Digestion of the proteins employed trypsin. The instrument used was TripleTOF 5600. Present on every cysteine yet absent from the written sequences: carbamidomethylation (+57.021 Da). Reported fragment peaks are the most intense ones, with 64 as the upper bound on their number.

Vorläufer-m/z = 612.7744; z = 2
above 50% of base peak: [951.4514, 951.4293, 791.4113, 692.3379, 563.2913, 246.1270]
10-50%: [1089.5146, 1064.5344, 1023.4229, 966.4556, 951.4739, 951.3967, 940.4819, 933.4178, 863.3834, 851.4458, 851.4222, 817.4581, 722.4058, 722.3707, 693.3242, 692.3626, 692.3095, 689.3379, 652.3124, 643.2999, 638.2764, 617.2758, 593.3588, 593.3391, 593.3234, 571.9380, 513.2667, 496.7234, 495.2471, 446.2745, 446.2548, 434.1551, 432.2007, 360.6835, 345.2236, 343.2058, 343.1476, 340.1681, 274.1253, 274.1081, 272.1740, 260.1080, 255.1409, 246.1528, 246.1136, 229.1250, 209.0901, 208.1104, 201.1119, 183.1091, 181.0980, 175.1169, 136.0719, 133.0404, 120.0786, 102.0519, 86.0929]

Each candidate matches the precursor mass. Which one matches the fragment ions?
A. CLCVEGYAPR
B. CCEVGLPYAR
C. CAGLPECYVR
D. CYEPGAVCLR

A: CLCVEGYAPR.

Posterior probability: 99%
Peak annotations: a1 at 133.0404; y1 at 175.1169; a2 at 246.1270; y2-NH3 at 255.1409; y2 at 272.1740; b2 at 274.1253; y3 at 343.2058; b3 at 434.1551; y5 at 563.2913; y6 at 692.3379; y7 at 791.4113; y8-H2O at 933.4178; y8 at 951.4293; y9 at 1064.5344